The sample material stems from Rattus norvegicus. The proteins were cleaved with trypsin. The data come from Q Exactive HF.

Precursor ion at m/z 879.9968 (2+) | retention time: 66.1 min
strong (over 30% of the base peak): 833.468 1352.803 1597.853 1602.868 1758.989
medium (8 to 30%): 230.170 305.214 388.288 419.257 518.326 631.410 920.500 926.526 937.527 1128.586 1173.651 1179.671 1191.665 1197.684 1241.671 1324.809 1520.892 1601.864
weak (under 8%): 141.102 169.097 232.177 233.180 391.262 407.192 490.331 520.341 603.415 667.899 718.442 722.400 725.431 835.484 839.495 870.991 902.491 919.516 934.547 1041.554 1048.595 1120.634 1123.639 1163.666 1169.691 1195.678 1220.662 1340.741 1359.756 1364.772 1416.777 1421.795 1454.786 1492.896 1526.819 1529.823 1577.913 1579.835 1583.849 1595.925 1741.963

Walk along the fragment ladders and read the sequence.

The precursor at m/z 879.9968 with charge 2+ has a neutral mass of 1757.979 Da.

Here is the y series, read from the C-terminus and starting from water plus a proton (19.018):
y ion 407.192: +388.174 = a stretch that the mass alone does not identify
y ion 839.495: +432.303 = K(+304.21)
y ion 926.526: +87.031 = S
y ion 1041.554: +115.028 = D
y ion 1128.586: +87.032 = S
y ion 1241.671: +113.085 = L/I
y ion 1340.741: +99.070 = V
Taking the last y ion from MH+ leaves 418.25 = N with the terminal +304.21

b ladder (N-terminus first), start = proton (1.007):
b1 419.257: +418.250 = N with the terminal +304.21
b2 518.326: +99.069 = V
b3 631.410: +113.084 = L/I
b4 718.442: +87.032 = S
b5 833.468: +115.026 = D
b6 920.500: +87.032 = S
b7 1352.803: +432.303 = K(+304.21)
b9 1520.892: +168.089 = possibly A + P (order not shown)
b10 1577.913: +57.021 = G
Final b -> MH+ less water: 163.06 = Y

So far the sequence reads [TMTpro]-NVLSDSK[TMTpro][168.089]GY, with masses in place of the unread parts. L stands for leucine or isoleucine, which have the same mass.

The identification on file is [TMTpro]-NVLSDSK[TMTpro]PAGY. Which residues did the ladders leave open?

168.089: PA, 168.090 by calculation
Peptide mass: 1757.981 Da (calculated).

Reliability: 0.99
Explained peaks:
1758.989: prec
1352.803: b7
833.468: b5
926.526: y6
419.257: b1
518.326: b2
631.410: b3
1324.809: a7
1128.586: y8
1520.892: b9
305.214: tag ion
1241.671: y9
920.500: b6
718.442: b4
407.192: y4
1577.913: b10
490.331: a2
839.495: y5
1041.554: y7
722.400: internal-SDSK[TMTpro]
1492.896: a9
1340.741: y10
870.991: prec-H2O 2+
667.899: b7-H2O 2+
603.415: a3
725.431: b8 2+
391.262: a1
902.491: b6-H2O